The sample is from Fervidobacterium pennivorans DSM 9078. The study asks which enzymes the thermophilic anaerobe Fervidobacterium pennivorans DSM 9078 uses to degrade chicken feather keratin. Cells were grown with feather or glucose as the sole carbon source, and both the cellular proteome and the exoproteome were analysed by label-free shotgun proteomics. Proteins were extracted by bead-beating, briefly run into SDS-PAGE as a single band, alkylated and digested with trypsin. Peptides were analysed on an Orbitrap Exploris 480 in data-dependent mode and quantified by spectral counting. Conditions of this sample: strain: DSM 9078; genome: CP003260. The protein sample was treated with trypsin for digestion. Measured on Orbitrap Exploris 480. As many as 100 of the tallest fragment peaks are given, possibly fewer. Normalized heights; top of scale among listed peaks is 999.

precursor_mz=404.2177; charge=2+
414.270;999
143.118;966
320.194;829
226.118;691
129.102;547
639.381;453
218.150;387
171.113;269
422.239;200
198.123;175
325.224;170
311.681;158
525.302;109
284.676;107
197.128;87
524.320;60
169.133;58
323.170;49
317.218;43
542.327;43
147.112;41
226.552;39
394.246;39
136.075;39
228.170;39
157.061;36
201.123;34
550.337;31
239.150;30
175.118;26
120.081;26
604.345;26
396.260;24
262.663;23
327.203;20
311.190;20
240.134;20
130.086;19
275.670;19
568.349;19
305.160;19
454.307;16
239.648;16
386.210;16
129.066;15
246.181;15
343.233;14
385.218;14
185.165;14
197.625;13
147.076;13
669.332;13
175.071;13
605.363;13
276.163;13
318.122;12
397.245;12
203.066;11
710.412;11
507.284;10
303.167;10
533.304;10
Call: unidentified